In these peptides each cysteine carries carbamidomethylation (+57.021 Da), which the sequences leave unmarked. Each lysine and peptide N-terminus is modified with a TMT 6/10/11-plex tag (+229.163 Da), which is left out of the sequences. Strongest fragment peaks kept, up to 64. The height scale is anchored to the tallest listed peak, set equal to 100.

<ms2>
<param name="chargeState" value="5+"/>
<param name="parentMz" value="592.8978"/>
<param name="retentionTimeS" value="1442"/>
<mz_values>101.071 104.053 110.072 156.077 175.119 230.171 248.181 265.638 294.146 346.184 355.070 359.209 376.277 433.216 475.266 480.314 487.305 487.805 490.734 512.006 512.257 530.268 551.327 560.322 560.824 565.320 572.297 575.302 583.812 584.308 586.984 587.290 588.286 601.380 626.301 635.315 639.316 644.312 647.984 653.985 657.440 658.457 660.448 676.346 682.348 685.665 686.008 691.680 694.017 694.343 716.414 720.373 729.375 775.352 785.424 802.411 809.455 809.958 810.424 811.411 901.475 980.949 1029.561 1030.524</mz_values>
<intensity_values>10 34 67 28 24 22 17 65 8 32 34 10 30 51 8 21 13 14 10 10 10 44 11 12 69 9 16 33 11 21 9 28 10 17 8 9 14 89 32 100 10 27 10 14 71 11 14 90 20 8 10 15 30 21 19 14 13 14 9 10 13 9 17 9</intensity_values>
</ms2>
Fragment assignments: 175.12 y1, 346.18 y4, 433.22 y5, 530.27 y6, 265.64 y6^2+, 587.29 y7, 294.15 y7^2+, 644.31 y8, 775.35 y9, 359.21 b1, 785.42 b5, 653.99 b16^3+, 691.68 b17^3+, 729.38 b18^3+, 512.26 y6-18, 626.30 y8-18, 635.32 int PEHTGL, 104.05 imm(M), 110.07 imm(H), 230.17 cleaved tag
Peptide matches:
1. EPELSHSGSERPEHTGLLMGGPSGGGR, 90%
Mods: only the fixed ones; Intensity explained: 50%; Backbone bonds with an ion: 11 of 26; Organism: Rattus norvegicus; Neutral mass: 2959.453 Da; Residues the ladder does not order: P2-S5, H6-G16

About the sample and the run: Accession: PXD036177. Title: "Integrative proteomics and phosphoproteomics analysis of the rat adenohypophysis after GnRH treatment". Source organism: Rattus norvegicus. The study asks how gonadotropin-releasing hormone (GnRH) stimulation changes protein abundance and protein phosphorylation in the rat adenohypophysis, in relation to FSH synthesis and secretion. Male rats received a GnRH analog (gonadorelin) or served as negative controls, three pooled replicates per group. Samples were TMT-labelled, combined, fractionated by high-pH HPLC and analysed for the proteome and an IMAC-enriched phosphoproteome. Sample conditions: material: adenohypophysis; multiplexed conditions: negative control and GnRH (gonadorelin) treated. Proteins were subjected to digestion with trypsin. Instrument used: Q Exactive HF. Fragmentation used: HCD.